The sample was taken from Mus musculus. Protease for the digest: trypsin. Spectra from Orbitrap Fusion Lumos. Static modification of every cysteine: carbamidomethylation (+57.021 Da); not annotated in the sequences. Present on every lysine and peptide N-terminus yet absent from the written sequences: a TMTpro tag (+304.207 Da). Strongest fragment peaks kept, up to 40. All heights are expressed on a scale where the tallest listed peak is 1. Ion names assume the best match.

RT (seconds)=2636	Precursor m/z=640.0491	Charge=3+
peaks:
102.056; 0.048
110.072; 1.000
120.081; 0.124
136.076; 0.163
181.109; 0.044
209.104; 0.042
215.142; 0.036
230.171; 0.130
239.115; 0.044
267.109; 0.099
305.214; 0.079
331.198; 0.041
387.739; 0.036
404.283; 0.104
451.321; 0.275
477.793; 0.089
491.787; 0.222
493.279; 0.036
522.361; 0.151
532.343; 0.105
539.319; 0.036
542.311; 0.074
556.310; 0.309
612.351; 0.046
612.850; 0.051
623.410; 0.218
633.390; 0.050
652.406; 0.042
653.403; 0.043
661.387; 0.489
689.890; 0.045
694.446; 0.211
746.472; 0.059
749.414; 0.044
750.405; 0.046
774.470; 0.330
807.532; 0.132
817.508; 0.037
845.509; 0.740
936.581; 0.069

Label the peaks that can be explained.
y1 +K (451.321); y2 +A (522.361); y3 +T (623.410); y4 +A (694.446); y5 +L (807.532); y6 +E (936.581); b1 +V (404.283); b2 +Q (532.343); b3 +E (661.387); b4 +L (774.470); b5 +A (845.509); b6 2+ +H (491.787); b7 2+ +E (556.310); b8 2+ +L (612.850); y11-NH3 2+ (749.414); b10-H2O 2+ (689.890); a3 (633.390); a4 (746.472); AH-CO internal (181.109); AH internal (209.104); HE-CO internal (239.115); HE internal (267.109); imm. E (102.056); imm. H (110.072); intact tag (305.214)

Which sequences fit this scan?
VQELAHELATAK
Est. probability: 0.99

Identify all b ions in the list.
b1, b2, b3, b4, b5, b6, b7 and b8.

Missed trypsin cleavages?
No missed cleavages.